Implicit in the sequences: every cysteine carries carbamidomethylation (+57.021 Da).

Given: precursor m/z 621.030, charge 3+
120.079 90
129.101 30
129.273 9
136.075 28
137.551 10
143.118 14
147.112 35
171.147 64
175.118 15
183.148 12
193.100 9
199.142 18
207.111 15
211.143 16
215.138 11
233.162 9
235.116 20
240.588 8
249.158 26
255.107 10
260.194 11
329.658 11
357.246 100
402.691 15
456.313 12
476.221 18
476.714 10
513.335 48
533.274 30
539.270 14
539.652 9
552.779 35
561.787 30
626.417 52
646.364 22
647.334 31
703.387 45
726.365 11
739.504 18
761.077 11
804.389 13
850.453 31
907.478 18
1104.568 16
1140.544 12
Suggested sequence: HPQAVLGFGNTLLGVPLK (0.99)
Formula: C87H141N23O22
Calculated monoisotopic mass: 1860.0622 Da
Explained intensity: 64%
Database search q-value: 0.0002
Measured neutral mass: 1860.068 Da
Order not fixed by the main ion series: H1-P2, Q3-V5, N10-T11
Annotated peaks: 147.112 is y1; 260.194 is y2; 357.246 is y3; 456.313 is y4; 513.335 is y5; 626.417 is y6; 739.504 is y7; 235.116 is b2; 533.274 is b5; 646.364 is b6; 703.387 is b7; 850.453 is b8; 907.478 is b9; 561.787 is b11++; 129.101 is y1-H2O; 1104.568 is b11-H2O; 552.779 is b11-H2O++; 183.148 is int(PL-CO); 211.143 is int(PL); 215.138 is int(TL); 120.079 is imm. F

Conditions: Cleaved with trypsin. The instrument in this experiment was Orbitrap Exploris 480; ions were fragmented by HCD.